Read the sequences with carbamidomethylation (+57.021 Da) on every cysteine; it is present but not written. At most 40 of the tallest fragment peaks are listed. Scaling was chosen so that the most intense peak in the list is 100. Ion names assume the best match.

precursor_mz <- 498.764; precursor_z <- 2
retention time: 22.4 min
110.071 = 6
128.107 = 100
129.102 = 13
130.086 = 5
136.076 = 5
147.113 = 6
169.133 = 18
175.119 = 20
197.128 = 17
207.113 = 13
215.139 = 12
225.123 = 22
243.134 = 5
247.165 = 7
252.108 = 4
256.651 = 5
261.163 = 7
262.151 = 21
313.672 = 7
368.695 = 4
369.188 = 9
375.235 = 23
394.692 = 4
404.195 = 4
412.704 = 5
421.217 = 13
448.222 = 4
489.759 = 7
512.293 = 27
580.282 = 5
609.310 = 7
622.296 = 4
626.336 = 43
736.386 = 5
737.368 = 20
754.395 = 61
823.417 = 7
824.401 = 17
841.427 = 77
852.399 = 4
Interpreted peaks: 175.119 (y1+); 262.151 (y2+); 375.235 (y3+); 512.293 (y4+); 256.651 (y4++); 626.336 (y5+); 313.672 (y5++); 754.395 (y6+); 841.427 (y7+); 421.217 (y7++); 243.134 (b2+); 622.296 (b5+); 609.310 (y5-NH3+); 736.386 (y6-H2O+); 737.368 (y6-NH3+); 368.695 (y6-H2O++); 369.188 (y6-NH3++); 823.417 (y7-H2O+); 824.401 (y7-NH3+); 412.704 (y7-NH3++); 225.123 (b2-H2O+); 128.107 (a1+); 215.139 (a2+); 489.759 (precursor-H2O++); 252.108 (internal-NH); 110.071 (Imm-H)
Leading candidate: [+42.0106]-LSQNHISR
Chance of being right: 99%
Mods: acetylation on the N-terminus; Molecular formula: C41H69N15O14; Calculated mass: 995.5148 Da; Backbone bonds with an ion: 7 of 7; Neutral mass: 995.513 Da

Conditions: The sample material stems from Homo sapiens. The sample: clinical group: histologically normal; time: adult; material: rectum; extract: SDS-PAGE gel protein fractionation; method: gel fractionation, LTQ Orbitrap Elite; fraction: 13. The sample was digested using trypsin. The data were collected using HCD fragmentation.